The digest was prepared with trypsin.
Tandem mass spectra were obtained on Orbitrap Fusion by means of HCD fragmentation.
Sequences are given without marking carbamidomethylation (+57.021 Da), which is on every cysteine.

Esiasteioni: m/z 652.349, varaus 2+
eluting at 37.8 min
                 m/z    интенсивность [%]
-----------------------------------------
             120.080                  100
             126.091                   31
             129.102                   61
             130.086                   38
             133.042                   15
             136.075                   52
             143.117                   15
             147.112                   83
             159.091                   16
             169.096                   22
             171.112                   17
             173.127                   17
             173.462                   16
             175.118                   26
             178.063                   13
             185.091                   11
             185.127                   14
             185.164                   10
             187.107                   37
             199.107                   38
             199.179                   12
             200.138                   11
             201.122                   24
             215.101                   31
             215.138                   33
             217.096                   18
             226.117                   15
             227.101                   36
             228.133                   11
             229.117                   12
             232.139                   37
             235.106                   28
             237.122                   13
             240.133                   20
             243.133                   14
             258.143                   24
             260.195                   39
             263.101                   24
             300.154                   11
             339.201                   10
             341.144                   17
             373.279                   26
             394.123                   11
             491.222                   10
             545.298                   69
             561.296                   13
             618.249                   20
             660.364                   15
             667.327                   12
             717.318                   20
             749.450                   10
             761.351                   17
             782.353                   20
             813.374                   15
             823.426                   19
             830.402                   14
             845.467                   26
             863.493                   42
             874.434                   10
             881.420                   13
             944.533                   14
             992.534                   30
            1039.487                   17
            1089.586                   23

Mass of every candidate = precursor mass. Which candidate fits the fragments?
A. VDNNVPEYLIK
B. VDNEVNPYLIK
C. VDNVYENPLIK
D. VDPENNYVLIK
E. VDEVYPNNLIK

D

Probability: 99%
Identified fragments:
y1-H2O: 129.102
y1-NH3: 130.086
imm. Y: 136.075
y1: 147.112
a2: 187.107
b2: 215.101
y2: 260.195
int. PEN: 341.144
y3: 373.279
int. NNYV: 491.222
y9++: 545.298
int. PENNY: 618.249
int. PENNYV: 717.318
y6: 749.450
y7: 863.493
y8: 992.534
y9: 1089.586
Likely co-fragmented peptide: FDGTVDYDLEK (2+), giving b2 263.101, y5 667.327, y6 782.353, y7 881.420, y9 1039.487